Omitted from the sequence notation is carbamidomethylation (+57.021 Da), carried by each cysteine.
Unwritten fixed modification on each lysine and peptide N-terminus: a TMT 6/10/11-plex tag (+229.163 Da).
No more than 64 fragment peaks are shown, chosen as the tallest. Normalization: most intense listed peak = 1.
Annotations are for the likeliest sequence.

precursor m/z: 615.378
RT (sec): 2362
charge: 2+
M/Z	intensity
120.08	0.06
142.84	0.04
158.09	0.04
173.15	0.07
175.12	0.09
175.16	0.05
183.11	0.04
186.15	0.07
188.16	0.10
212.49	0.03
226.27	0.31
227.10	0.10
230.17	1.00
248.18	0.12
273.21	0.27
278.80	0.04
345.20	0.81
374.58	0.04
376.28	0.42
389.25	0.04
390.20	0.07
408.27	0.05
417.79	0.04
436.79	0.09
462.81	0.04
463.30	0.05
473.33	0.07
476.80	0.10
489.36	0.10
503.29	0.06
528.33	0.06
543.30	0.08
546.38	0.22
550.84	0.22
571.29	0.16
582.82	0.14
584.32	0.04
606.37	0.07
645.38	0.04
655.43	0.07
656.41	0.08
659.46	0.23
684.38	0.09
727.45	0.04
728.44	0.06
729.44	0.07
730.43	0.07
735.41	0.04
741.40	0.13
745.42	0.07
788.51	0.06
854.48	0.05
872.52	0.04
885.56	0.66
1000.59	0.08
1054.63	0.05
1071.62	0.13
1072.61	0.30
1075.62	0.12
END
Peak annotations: 376.28 = y1; 489.36 = y2; 546.38 = y3; 659.46 = y4; 788.51 = y5; 885.56 = y6; 345.20 = b1; 571.29 = b3; 684.38 = b4; 741.40 = b5; 854.48 = b6; 543.30 = a3; 230.17 = whole tag
Best hit: DPELGLK
Certainty: 0.99
PTMs: only the fixed ones
Backbone bonds with an ion: 6 of 6
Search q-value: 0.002
Source protein: Elongation factor Tu, mitochondrial (TUFM, P49411)
Protein positions: 231-237
Protein's organism: Homo sapiens
Precursor neutral mass: 1228.741 Da
Residues whose order the peaks leave open: none

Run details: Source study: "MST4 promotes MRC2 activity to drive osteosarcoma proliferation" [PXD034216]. Sampled organism(s): Homo sapiens. Sample details: strain: SaOS-2; material: osteosarcoma cells; tmt mix: MST4 overexpression and empty vector control, three replicates each. Peptides were generated by digestion with trypsin. MS/MS on Orbitrap Fusion, fragmentation by HCD.